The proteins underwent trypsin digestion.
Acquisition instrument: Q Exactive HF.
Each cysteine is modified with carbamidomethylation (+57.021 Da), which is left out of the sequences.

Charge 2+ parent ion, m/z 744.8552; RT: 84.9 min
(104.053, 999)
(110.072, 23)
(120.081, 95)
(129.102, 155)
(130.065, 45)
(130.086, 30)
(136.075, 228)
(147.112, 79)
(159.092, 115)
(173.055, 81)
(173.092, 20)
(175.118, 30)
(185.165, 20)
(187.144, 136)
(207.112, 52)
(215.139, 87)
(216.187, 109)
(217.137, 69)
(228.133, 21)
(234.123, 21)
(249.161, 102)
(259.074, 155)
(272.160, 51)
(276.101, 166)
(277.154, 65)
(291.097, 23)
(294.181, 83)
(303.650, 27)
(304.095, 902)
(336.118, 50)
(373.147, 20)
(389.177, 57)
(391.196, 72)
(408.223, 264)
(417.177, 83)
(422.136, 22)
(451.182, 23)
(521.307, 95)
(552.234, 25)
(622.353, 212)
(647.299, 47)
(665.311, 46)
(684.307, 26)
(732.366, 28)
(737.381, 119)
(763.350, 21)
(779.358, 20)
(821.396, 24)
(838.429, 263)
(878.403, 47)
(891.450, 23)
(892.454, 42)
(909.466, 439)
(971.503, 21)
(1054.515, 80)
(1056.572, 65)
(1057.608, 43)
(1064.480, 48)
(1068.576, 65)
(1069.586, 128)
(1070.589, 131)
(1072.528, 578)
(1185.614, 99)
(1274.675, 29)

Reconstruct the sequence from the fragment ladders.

The precursor at m/z 744.8552, charge 2+, has a neutral mass of 1487.696 Da.

y ions in order from the C-terminus, measured from water plus a proton (19.018):
y1 147.112: +128.094 = K
y2 294.181: +147.069 = F
y3 408.223: +114.042 = N
y4 521.307: +113.084 = L/I
y5 622.353: +101.046 = T
y6 737.381: +115.028 = D
y7 838.429: +101.048 = T
y8 909.466: +71.037 = A
y9 1072.528: +163.062 = Y
y10 1185.614: +113.086 = L/I
Subtract the last y ion from the whole peptide (MH+): 303.09 = an open gap

b ions in order from the N-terminus, measured from a proton (1.007):
b2 173.055: +172.048 = a gap consistent with D + G
b3 304.095: +131.040 = M
b4 417.177: +113.082 = L/I

These steps get as far as [172.048 Da]MLYATDTLNFK, leaving the gaps open. Leu and Ile weigh the same, so both are written L.

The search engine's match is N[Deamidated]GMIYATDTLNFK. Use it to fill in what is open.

The gap of 172.048 is N[Deamidated]G, calculated 172.048.
Calculated mass 1487.697 Da; observed 1487.696 Da.

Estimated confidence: high, 98%
Peak annotations: 104.053 (M immonium), 120.081 (F immonium), 129.102 (y(1)-H2O), 130.086 (y(1)-NH3), 136.075 (Y immonium), 147.112 (y(1)), 173.055 (b(2)), 173.092 (internal-AT), 187.144 (internal-TL-CO), 215.139 (internal-TL), 228.133 (internal-LN), 276.101 (a(3)), 277.154 (y(2)-NH3), 294.181 (y(2)), 304.095 (b(3)), 391.196 (y(3)-NH3), 408.223 (y(3)), 417.177 (b(4)), 451.182 (internal-YATD), 521.307 (y(4)), 622.353 (y(5)), 737.381 (y(6)), 821.396 (y(7)-NH3), 838.429 (y(7)), 891.450 (y(8)-H2O), 909.466 (y(8)), 1054.515 (y(9)-H2O), 1072.528 (y(9)), 1185.614 (y(10))